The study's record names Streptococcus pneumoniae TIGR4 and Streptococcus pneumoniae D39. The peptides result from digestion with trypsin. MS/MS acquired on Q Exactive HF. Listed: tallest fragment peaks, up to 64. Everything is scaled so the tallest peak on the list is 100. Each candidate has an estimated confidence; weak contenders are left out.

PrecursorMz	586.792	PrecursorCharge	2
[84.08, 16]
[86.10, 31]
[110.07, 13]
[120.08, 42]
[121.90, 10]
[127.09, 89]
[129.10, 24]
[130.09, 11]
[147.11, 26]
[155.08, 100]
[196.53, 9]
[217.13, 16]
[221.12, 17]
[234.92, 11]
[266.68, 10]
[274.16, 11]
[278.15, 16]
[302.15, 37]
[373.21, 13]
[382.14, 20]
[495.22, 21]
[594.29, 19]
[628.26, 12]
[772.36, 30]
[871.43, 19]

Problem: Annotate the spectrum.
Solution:
y1: 147.11
y2: 278.15
y6: 772.36
y7: 871.43
b2: 155.08
b3: 302.15
y1-H2O: 129.10
y1-NH3: 130.09
a2: 127.09
a3: 274.16
internal-DEHL: 495.22
immonium K-NH3: 84.08
immonium L/I: 86.10
immonium H: 110.07
immonium F: 120.08

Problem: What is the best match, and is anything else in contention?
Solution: {"GPFVDEHLMK": "high"}

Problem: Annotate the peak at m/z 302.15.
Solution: Assignment for m/z 302.15: b3, i.e. the first 3 residues (GPF), charge 1+.

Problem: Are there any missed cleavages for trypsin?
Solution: Zero.

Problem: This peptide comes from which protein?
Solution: Small ribosomal subunit protein uS19 (rpsS, Q04MN2, Streptococcus pneumoniae), residues 8 to 17.